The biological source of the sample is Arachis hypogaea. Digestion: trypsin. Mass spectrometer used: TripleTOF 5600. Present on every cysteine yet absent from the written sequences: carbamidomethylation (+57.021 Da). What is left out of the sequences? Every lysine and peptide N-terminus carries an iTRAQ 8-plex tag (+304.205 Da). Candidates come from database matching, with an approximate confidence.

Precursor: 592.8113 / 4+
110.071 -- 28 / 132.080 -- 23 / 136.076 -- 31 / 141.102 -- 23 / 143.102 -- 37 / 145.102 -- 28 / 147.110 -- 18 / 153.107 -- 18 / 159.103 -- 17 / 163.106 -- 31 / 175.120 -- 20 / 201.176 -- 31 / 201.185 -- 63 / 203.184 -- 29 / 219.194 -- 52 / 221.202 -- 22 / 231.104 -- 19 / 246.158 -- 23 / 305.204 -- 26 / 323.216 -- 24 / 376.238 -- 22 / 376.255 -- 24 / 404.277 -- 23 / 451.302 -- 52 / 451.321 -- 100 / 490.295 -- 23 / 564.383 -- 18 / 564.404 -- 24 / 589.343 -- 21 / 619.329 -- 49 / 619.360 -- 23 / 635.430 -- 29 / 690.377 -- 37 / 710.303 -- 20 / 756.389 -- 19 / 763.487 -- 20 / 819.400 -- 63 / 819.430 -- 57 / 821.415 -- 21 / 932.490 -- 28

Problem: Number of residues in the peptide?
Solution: Length: 16 residues.

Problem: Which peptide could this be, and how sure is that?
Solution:
1. ANEAEIQSTEDIQALK (confidence 99%)

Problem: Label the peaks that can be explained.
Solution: 451.321 -> y1+ | 819.430 -> b5+ | 619.329 -> b3+ | 690.377 -> b4+ | 635.430 -> y3+ | 932.490 -> b6+ | 376.255 -> b1+ | 564.404 -> y2+ | 490.295 -> b2+ | 763.487 -> y4+

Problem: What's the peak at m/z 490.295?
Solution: At m/z 490.295: b2+, corresponding to the first 2 residues (AN), charge 1+.

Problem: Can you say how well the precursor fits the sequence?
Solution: Since the calculated m/z is 592.8258, the error works out to -24.5 ppm.